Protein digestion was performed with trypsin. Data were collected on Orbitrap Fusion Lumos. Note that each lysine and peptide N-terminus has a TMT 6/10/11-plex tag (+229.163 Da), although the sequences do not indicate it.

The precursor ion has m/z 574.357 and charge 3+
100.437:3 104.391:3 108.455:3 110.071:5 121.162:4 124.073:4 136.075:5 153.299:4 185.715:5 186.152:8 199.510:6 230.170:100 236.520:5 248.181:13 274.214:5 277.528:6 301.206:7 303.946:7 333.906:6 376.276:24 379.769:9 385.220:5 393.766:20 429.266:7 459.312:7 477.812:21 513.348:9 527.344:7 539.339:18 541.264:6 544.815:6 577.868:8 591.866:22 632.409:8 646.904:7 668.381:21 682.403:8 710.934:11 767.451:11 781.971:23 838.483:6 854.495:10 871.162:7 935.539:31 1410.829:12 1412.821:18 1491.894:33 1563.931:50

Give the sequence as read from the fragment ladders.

A neutral mass of 1720.049 Da follows from the precursor at m/z 574.357 with charge 3+.

y ions in order from the C-terminus, measured from water plus a proton (19.018):
y1 376.276: +357.258 = K(+229.16)
y2 539.339: +163.063 = Y
y3 668.381: +129.042 = E
y4 767.451: +99.070 = V
y5 838.483: +71.032 = A
y6 935.539: +97.056 = P
Subtracting the last y ion from MH+: 785.52 = an unresolved gap

b series read N-terminus first; origin at a proton (1.007):
b1 301.206: +300.199 = A with the terminal +229.16
b2 429.266: +128.060 = Q

Between the cleavages of b 429.266 and y 935.539, by the precursor mass: 357.26 = K(+229.16)

The peptide that matches is AQKPAVEYK, with a calculated mass of 1720.049 Da.

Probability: 99%
Ion assignments: 376.28 [y1], 539.34 [y2], 668.38 [y3], 767.45 [y4], 838.48 [y5], 935.54 [y6], 646.90 [y7^2+], 710.93 [y8^2+], 301.21 [b1], 429.27 [b2], 393.77 [b3^2+], 477.81 [b5^2+], 527.34 [b6^2+], 591.87 [b7^2+], 136.08 [imm. Y], 230.17 [intact tag]